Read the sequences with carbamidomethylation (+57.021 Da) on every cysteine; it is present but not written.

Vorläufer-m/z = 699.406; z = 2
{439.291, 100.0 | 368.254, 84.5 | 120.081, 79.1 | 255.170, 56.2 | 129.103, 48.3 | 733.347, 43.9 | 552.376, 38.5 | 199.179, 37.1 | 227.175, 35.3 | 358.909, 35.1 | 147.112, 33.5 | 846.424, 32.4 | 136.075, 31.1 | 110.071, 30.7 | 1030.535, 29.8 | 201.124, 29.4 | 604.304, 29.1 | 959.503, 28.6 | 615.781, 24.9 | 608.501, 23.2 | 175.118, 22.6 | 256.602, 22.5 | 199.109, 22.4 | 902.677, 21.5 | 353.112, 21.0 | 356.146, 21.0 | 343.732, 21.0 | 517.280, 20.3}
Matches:
  (fo)-LLIALLESNQQK (prob. 90%)
Molecular formula: C62H108N16O20 | Monoisotopic mass: 1396.7926 Da | Intensity explained: 54% | Cleavages seen: 8 of 11 | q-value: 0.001 | Protein: Serine--tRNA ligase, mitochondrial (SARS2, Q9NP81) | Protein positions: 460-471
Annotation: 129.103 [y1-H2O] | 147.112 [y1] | 227.175 [a2] | 255.170 [b2] | 368.254 [b3] | 439.291 [b4] | 517.280 [y4] | 552.376 [b5] | 604.304 [y5] | 733.347 [y6] | 846.424 [y7] | 959.503 [y8]

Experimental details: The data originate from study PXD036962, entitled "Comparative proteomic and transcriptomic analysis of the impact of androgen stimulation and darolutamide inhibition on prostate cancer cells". Sample: Homo sapiens. Conditions of this sample: strain: VCaP; material: prostate cancer cell line. Proteins were digested with trypsin. Instrument: Q Exactive Plus, HCD.